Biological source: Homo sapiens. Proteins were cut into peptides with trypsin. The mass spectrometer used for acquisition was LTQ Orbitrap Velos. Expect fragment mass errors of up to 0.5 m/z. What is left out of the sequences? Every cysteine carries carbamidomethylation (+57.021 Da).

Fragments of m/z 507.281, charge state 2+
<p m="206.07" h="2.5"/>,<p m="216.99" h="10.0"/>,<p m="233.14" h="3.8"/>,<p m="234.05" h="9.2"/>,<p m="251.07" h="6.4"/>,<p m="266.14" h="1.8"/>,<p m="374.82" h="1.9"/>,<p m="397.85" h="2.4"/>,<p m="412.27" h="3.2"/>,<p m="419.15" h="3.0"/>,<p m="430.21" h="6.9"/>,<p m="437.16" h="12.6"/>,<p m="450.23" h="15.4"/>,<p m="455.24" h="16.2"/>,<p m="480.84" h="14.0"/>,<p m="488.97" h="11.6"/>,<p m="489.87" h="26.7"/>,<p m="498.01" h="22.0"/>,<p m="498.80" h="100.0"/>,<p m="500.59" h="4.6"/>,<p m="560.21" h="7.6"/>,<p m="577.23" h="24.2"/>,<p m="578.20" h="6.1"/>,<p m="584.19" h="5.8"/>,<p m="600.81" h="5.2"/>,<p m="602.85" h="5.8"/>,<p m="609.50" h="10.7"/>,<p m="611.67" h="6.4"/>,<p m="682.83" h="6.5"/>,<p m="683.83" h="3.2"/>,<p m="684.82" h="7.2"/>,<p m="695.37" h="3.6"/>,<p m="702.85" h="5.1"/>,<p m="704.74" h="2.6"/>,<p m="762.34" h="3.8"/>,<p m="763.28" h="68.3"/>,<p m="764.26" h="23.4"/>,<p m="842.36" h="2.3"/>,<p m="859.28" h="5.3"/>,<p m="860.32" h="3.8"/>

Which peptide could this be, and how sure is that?
NK(+8)WFFQK(+8)
Assignment confidence: very high

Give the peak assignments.
763.28 is y5, 577.23 is y4, 764.26 is y5+i, 498.01 is prec-18^2, 450.23 is y6^2, 437.16 is b3, 234.05 is b2-17, 560.21 is y4-17, 430.21 is y3, 251.07 is b2, 578.20 is y4+i, 584.19 is b4, 859.28 is b6, 233.14 is b2-18, 419.15 is b3-18, 842.36 is b6-17, 266.14 is y2-17

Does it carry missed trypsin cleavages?
No, none.

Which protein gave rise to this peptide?
Large ribosomal subunit protein eL27 (RPL27, P61353), residues 127 to 133.

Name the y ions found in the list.
y3, y4, y5 and y6.

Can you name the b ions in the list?
b2, b3, b4 and b6.